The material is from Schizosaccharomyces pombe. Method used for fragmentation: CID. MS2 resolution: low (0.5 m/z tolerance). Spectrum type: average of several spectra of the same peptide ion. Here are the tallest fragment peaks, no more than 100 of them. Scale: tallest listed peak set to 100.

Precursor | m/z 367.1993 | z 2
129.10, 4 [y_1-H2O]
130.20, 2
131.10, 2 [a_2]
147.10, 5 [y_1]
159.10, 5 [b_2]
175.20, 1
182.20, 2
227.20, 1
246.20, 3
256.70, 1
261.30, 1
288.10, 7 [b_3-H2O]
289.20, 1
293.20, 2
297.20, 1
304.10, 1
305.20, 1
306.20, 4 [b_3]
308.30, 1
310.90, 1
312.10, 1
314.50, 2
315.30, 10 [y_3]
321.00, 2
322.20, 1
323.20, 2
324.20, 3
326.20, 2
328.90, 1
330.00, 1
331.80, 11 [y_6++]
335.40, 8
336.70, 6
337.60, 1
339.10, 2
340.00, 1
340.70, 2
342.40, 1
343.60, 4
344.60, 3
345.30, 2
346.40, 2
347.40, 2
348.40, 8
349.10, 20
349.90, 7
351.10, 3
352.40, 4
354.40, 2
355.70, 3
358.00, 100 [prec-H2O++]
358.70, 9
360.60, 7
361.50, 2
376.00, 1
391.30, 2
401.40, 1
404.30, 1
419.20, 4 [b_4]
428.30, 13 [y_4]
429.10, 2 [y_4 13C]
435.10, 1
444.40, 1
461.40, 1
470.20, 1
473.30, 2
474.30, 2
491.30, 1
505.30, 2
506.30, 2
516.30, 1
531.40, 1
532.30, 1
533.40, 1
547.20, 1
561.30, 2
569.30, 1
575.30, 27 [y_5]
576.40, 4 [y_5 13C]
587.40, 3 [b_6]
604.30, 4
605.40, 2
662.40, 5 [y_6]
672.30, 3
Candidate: ASM[+15.9949]LPAK (secure)
Mods: oxidation on M3 | Elemental formula: C31H56N8O10S | Calculated mass: 732.3840 Da | Bond coverage: 5 of 6 | Taxon: Schizosaccharomyces pombe